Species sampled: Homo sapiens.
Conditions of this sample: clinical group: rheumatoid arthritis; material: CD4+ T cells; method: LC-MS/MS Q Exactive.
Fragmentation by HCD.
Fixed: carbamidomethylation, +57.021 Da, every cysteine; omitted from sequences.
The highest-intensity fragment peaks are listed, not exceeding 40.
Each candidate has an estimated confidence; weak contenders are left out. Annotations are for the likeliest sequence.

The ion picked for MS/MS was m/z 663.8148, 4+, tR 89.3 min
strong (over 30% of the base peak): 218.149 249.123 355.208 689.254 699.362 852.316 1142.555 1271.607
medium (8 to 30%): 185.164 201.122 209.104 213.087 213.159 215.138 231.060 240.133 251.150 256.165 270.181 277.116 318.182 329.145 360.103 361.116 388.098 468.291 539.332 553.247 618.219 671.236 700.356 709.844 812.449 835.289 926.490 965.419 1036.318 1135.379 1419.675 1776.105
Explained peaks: 218.149: y2+ +AK, 355.208: y3+ +H, 468.291: y4+ +I, 539.332: y5+ +A, 699.362: y6+ +C, 812.449: y7+ +L, 926.490: y8+ +N, 1142.555: y10+ +DT, 1271.607: y11+ +E, 709.844: y12++ +F, 329.145: b3+ +QEA, 618.219: b5+ +CE, 689.254: b6+ +A, 852.316: b7+ +Y, 965.419: b8+ +L, 201.122: y2-NH3+, 671.236: b6-H2O+, 835.289: b7-NH3+, 185.164: internal LV-CO, 209.104: internal HA, 213.159: internal LV, 249.123: internal FE-CO, 251.150: internal IH, 270.181: internal LVG, 277.116: internal FE, 318.182: internal GLF, 361.116: internal EAC
Call: QEACEAYLVGLFEDTNLCAIHAK, almost certain, 99%
Elemental formula: C115H178N30O38S2 | Calculated mass: 2651.2360 Da | Intensity explained: 79% | Organism: Homo sapiens